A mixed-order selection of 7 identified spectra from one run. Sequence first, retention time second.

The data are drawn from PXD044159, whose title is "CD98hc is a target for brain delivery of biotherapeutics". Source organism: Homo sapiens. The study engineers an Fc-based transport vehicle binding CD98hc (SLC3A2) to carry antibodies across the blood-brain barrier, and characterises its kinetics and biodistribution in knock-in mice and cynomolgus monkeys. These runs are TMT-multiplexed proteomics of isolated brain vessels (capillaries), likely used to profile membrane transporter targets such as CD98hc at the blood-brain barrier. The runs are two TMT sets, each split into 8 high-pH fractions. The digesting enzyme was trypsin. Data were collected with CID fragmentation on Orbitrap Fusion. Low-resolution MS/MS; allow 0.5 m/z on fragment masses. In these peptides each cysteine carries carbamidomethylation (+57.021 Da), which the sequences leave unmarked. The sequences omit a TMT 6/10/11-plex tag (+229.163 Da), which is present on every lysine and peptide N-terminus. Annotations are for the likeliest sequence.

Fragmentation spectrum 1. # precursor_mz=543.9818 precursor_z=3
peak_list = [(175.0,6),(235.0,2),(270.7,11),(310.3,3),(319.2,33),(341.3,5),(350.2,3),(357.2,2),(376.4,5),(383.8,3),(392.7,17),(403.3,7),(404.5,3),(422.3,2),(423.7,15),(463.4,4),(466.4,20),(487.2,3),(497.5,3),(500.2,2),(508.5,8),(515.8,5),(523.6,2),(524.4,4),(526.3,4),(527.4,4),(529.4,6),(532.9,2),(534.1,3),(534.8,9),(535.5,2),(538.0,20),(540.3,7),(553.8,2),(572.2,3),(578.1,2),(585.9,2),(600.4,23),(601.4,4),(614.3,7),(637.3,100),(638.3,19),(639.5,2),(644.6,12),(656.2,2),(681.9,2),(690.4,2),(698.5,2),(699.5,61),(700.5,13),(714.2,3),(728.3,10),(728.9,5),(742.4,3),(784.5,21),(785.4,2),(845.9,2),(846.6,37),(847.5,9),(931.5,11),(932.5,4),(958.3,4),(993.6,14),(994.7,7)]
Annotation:
y3 403.3
y4 540.3
y4++ 270.7
y5 637.3
y5++ 319.2
y6 784.5
y6++ 392.7
y7 931.5
y7++ 466.4
y8++ 515.8
y11++ 644.6
b4 600.4
b5 699.5
b6 846.6
b6++ 423.7
b7 993.6
b7++ 497.5
b11++ 728.3
prec-H2O+++ 538.0
b4 isotope 601.4
y5 isotope 638.3
b5 isotope 700.5
y6 isotope 785.4
b6 isotope 847.5
y7 isotope 932.5
b7 isotope 994.7
Match: LSGLVFFPHLDR
ID confidence: almost certain
Recorded at 159.4 min

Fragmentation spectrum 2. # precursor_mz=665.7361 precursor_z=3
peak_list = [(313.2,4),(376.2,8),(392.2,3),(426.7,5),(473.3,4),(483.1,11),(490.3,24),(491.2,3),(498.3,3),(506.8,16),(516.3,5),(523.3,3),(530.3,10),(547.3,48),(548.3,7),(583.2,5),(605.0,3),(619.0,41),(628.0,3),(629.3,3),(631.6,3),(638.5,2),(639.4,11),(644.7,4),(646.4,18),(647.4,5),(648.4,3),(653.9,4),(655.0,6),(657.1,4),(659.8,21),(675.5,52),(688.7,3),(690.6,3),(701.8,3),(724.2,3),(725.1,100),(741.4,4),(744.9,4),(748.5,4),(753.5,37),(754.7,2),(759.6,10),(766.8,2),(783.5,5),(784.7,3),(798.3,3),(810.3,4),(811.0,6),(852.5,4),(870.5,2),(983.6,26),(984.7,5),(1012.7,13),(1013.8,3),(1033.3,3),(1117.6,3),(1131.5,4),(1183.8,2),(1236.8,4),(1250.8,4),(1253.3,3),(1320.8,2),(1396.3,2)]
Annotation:
y1 376.2
y2 490.3
y3 547.3
y4 646.4
y5 759.6
y8 1012.7
y8++ 506.8
b3 516.3
b6 783.5
b7 870.5
b8 983.6
b11 1236.8
b11++ 619.0
b12++ 675.5
b13++ 725.1
b14++ 753.5
y2-NH3 473.3
y3-NH3 530.3
y4-NH3 629.3
b7-H2O 852.5
b8-H2O++ 483.1
prec-H2O+++ 659.8
y2 isotope 491.2
y3 isotope 548.3
y4 isotope 647.4
b8 isotope 984.7
y8 isotope 1013.8
Match: SQAPGISLPGVLVGNK
ID confidence: almost certain
Recorded at 147.3 min

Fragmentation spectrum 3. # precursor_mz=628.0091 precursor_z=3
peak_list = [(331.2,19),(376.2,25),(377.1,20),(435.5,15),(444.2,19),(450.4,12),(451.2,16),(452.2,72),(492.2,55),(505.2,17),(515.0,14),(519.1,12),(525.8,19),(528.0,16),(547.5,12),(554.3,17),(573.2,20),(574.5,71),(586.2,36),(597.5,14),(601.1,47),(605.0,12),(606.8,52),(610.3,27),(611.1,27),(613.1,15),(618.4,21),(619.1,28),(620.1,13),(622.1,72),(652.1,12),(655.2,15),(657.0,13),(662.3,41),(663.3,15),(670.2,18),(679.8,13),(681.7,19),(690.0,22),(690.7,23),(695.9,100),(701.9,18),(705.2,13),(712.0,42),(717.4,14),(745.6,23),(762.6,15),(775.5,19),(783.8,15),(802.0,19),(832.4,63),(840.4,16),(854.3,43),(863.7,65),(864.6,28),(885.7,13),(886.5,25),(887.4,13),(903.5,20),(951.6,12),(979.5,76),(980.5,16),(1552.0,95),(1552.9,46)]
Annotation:
y2 331.2
y8 903.5
y8++ 452.2
y9++ 525.8
y10++ 554.3
y11++ 611.1
y13++ 695.9
b2 492.2
b4 662.3
b5 775.5
b6 832.4
b7 979.5
b14++ 854.3
y8-NH3 886.5
prec-H2O+++ 622.1
b4 isotope 663.3
y8-NH3 isotope 887.4
b7 isotope 980.5
Match: FDGLLGFPGGFVDRR
ID confidence: almost certain
Recorded at 161.4 min

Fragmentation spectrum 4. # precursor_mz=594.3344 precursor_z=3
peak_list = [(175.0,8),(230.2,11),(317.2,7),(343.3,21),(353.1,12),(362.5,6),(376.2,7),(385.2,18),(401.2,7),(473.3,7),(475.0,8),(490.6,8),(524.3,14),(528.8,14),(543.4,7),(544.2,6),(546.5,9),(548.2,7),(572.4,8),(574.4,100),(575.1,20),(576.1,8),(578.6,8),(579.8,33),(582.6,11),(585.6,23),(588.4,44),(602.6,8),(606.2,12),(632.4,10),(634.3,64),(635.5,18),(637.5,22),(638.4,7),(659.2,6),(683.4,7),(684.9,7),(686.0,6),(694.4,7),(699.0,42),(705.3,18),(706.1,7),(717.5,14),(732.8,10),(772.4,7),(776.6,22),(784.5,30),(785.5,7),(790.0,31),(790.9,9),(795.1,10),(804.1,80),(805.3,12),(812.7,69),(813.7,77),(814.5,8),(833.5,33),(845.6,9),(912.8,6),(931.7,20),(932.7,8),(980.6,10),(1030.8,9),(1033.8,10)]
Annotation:
y1 175.0
y3 385.2
y7++ 475.0
y9++ 574.4
y12++ 732.8
b1 317.2
b4 634.3
b5 705.3
b6 833.5
b7 980.6
b10++ 699.0
b12++ 804.1
y4-NH3 524.3
y5-NH3 637.5
y6-NH3 784.5
b12-H2O++ 795.1
prec-H2O+++ 588.4
b4 isotope 635.5
y5-NH3 isotope 638.4
y6-NH3 isotope 785.5
Match: STSEAQFFLRPLR
ID confidence: almost certain
Recorded at 107.7 min

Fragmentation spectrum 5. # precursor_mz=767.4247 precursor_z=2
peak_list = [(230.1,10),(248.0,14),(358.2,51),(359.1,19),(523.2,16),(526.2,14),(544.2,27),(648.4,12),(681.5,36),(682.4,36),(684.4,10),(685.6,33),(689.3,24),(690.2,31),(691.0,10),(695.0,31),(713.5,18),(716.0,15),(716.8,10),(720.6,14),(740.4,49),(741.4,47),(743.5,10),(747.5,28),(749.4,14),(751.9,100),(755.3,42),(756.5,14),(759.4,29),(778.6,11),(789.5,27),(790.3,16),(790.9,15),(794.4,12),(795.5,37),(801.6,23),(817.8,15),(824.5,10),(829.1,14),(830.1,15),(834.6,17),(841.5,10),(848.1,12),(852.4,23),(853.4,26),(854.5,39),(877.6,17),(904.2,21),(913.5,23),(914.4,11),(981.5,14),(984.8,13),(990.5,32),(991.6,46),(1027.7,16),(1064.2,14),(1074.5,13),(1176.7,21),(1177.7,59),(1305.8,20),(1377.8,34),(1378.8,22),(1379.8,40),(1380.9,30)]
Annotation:
y2 523.2
y4 740.4
y5 853.4
y6 990.5
y7 1176.7
b1 358.2
b2 544.2
b3 681.5
b4 794.4
b2-H2O 526.2
Match: QWHLGCFK
ID confidence: highly likely
Recorded at 89.1 min

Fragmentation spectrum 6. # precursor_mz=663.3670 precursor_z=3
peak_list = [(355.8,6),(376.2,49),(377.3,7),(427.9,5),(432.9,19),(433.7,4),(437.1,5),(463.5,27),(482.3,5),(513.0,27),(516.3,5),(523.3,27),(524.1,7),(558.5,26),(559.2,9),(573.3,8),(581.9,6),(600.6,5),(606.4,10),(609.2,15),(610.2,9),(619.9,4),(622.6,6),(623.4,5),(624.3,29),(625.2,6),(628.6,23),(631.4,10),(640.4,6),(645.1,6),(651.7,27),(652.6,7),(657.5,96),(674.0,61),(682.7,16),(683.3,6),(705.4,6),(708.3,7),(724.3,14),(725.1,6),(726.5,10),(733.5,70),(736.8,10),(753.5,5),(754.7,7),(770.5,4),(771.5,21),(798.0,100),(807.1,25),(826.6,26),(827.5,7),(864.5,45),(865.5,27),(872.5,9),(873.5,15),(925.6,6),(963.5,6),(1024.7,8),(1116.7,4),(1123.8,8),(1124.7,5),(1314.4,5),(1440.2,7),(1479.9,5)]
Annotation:
y1 376.2
y2 523.3
y3 624.3
y4 771.5
y5 872.5
b5 726.5
b6 873.5
b8++ 559.2
b9++ 609.2
b10++ 682.7
b11++ 733.5
b12++ 807.1
y3-H2O 606.4
b5-H2O 708.3
b10-H2O++ 674.0
b11-H2O++ 724.3
b12-H2O++ 798.0
y7++ or b3 558.5
prec-H2O+++ 657.5
y1 isotope 377.3
y3 isotope 625.2
Match: TLNPAFNETFTFK
ID confidence: almost certain
Recorded at 148.9 min

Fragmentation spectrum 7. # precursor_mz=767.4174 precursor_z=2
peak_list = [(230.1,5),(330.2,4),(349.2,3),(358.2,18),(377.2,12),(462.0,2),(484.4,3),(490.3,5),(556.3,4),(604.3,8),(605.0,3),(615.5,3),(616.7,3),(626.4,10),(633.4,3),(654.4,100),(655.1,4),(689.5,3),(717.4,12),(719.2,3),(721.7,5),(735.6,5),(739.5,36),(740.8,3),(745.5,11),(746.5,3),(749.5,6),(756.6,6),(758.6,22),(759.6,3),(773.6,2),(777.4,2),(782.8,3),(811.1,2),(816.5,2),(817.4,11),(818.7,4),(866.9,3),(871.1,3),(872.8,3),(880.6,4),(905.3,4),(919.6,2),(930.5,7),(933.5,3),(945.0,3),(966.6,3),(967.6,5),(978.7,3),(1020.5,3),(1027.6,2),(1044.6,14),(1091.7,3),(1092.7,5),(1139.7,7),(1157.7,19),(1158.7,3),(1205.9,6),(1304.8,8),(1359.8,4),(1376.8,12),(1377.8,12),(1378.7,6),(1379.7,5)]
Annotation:
y6 654.4
y7 817.4
y8 930.5
y9 1044.6
y10 1157.7
b1 377.2
b2 490.3
b3 604.3
b4 717.4
b5 880.6
b6 967.6
b10 1359.8
y9-NH3 1027.6
a1 349.2
a4 689.5
prec-H2O++ 758.6
y10 isotope 1158.7
Match: FLNIYSATYGR
ID confidence: almost certain
Recorded at 127.4 min